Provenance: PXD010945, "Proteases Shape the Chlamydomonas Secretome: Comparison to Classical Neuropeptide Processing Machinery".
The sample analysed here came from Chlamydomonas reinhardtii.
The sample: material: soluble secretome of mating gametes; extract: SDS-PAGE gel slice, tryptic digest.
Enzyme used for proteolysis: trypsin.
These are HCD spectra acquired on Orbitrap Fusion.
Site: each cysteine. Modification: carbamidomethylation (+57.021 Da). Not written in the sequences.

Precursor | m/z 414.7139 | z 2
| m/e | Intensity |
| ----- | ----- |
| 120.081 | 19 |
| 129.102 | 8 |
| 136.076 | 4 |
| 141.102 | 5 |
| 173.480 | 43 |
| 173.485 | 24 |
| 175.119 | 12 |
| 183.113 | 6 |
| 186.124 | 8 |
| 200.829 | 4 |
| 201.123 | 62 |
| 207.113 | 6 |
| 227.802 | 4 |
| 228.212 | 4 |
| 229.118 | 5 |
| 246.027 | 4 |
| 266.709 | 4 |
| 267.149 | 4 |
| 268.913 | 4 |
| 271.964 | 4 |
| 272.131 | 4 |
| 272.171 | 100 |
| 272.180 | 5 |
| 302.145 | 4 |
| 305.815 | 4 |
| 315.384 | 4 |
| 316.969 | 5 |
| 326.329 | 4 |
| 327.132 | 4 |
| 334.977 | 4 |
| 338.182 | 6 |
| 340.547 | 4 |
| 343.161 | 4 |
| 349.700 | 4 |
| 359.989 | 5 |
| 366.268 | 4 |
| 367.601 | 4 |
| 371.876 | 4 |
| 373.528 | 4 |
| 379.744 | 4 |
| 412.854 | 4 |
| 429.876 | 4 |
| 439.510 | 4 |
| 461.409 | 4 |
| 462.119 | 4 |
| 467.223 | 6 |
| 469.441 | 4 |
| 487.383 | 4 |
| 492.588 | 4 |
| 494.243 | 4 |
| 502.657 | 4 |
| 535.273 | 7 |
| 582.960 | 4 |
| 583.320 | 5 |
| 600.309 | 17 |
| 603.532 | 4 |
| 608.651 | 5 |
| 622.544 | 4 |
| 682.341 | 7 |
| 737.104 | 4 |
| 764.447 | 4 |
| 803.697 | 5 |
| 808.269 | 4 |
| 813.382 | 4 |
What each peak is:
mz,ion
175.119,y(1)+
272.171,y(2)+
600.309,y(5)+
229.118,b(2)+
343.161,b(3)+
201.123,a(2)+
Interpretation: DLNVDPR (80%)